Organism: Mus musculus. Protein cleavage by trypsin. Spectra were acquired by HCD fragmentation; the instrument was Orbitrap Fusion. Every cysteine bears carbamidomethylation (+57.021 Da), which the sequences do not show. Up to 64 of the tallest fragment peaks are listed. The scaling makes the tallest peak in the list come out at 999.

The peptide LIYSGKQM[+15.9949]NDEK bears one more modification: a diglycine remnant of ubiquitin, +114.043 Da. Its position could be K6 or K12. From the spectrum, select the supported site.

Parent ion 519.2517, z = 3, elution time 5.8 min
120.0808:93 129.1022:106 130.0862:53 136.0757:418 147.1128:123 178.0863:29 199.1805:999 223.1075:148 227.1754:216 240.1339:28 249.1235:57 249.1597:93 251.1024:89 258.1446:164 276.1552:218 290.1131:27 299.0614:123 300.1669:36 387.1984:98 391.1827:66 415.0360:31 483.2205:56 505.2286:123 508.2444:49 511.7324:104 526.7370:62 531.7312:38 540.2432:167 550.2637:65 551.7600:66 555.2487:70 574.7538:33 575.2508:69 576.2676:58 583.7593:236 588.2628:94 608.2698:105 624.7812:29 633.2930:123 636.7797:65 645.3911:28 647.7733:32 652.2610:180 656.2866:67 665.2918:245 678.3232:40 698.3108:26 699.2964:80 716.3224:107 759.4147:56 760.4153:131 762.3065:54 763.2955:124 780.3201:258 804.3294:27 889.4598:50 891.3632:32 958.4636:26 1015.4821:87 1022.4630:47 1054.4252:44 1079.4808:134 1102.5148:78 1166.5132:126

The site of modification is K6; the peptide is LIYSGK[+114.0429]QM[+15.9949]NDEK. Take y2 at 276.1552, y5 at 652.2610 and y6 at 780.3201: this evidence fits K6 and not K12.

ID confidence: 0.99
Identified fragments: 199.1805 (a2); 136.0757 (imm Y); 780.3201 (y6); 665.2918 (y10++); 583.7593 (y9++); 276.1552 (y2); 227.1754 (b2); 652.2610 (y5); 540.2432 (y8++); 258.1446 (y2-H2O); 223.1075 (internal-YS-CO); 1079.4808 (y8); 1166.5132 (y9); 763.2955 (y6-NH3); 147.1128 (y1); 505.2286 (y4); 633.2930 (y10-CH4SO++); 716.3224 (y6-CH4SO); 129.1022 (y1-H2O); 511.7324 (y7++); 387.1984 (internal-SGK[+114.0429]); 588.2628 (y5-CH4SO); 251.1024 (internal-YS); 1015.4821 (y8-CH4SO); 1102.5148 (y9-CH4SO); 575.2508 (y9-NH3++); 656.2866 (y10-H2O++); 391.1827 (y3); 551.7600 (y9-CH4SO++); 550.2637 (internal-YSGK[+114.0429]); 762.3065 (y6-H2O); 130.0862 (y1-NH3); 508.2444 (y8-CH4SO++); 1022.4630 (y7); 531.7312 (y8-NH3++); 300.1669 (internal-GK[+114.0429]); 574.7538 (y9-H2O++); 958.4636 (y7-CH4SO)